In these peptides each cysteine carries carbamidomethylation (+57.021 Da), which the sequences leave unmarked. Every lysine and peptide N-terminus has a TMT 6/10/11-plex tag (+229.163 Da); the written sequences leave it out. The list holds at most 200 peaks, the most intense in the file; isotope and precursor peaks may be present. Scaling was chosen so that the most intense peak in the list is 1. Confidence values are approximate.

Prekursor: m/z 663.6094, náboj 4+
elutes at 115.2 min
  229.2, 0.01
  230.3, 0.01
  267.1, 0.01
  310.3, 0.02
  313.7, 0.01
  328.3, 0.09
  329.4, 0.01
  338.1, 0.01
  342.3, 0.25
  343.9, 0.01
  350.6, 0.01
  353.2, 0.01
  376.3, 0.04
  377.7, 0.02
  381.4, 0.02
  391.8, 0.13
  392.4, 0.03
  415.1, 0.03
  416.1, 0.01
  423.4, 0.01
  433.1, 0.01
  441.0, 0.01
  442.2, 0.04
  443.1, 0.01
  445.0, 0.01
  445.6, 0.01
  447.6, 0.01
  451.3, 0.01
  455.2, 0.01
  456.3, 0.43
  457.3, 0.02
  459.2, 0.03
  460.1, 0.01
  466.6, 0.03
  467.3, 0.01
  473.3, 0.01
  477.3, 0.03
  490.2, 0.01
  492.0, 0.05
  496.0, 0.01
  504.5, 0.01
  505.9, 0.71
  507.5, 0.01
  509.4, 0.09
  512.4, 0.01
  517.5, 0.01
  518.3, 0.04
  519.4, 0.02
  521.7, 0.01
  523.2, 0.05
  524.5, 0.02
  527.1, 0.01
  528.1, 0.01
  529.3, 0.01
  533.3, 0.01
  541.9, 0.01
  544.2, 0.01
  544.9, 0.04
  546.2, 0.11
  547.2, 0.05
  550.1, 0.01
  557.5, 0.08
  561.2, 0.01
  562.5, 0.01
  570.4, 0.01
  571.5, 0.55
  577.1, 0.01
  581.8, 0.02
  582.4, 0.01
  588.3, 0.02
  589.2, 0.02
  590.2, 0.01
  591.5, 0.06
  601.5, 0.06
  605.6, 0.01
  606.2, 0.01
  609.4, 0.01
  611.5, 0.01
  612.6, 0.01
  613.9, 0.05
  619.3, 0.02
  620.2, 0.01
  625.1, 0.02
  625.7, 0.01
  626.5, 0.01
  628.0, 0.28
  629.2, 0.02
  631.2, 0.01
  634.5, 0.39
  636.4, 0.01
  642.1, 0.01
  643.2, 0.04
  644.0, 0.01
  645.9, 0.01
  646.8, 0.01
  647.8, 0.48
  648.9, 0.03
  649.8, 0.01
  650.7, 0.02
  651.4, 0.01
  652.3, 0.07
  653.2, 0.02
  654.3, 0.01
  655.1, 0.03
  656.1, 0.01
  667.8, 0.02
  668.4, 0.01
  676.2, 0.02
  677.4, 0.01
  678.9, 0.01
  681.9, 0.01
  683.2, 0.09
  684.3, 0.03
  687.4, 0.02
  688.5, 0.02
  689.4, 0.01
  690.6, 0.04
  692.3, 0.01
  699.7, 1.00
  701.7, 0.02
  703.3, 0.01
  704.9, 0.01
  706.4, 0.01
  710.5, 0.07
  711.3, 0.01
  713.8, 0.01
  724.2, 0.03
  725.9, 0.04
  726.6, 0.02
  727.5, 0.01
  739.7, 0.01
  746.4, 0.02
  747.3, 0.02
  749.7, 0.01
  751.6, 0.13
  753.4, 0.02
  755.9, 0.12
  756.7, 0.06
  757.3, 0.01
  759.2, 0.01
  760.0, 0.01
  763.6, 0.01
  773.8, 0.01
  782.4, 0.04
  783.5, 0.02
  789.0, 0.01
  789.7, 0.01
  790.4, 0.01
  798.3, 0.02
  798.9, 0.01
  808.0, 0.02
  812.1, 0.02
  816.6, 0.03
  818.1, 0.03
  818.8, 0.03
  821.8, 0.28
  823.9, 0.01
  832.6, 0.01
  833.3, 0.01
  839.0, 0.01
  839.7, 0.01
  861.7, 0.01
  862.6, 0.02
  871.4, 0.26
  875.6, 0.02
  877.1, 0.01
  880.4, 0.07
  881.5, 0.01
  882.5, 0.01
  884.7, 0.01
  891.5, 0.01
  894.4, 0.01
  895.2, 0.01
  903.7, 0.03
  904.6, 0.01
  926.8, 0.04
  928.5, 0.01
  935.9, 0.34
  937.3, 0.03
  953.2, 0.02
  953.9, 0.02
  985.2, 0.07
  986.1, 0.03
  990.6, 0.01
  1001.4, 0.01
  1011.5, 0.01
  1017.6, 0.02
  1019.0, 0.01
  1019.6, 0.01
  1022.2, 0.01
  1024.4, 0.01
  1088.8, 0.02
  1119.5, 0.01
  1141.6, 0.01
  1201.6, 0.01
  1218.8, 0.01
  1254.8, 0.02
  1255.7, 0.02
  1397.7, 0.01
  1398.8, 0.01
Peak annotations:
y(2) 523.2
y(3) 652.3
y(4) 751.6
y(5) 880.4
y(6)++ 509.4
y(9)++ 650.7
y(10)++ 699.7
y(11)++ 755.9
y(12)++ 821.8
y(13)++ 871.4
y(14)++ 935.9
y(15)++ 985.2
b(2) 415.1
b(3) 546.2
b(4) 683.2
b(4)++ 342.3
b(5)++ 391.8
b(6)++ 456.3
b(7)++ 505.9
b(8)++ 571.5
b(9)++ 628.0
b(11)++ 725.9
b(13)++ 818.1
b(15)+++ 634.5
a(3) 518.3
b(2) M+1 416.1
b(3) M+1 547.2
y(3) M+1 653.2
b(4) M+1 684.3
y(5) M+1 881.5
Rank 1: ANMHVEVMIPVLAHEVEM[+15.9949]K, probability 0.99
Mods: oxidation on M18; Elemental formula: C111[13C]8H197N27[15N]2O32S3; Error: +1.3 ppm; Explained intensity: 64%; Bonds covered: 15 of 18; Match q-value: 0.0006; Taxon: Paratrimastix pyriformis; Termini: one end was not made by the enzyme

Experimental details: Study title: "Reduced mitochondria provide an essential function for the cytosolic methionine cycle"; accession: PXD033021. The sample material stems from Paratrimastix pyriformis. The sample: material: cells; tmt channels: differential centrifugation subcellular fractions (LOPIT). Enzyme: trypsin. Instrument and fragmentation method: Orbitrap Fusion, CID. Fragment tolerance: 0.5 m/z.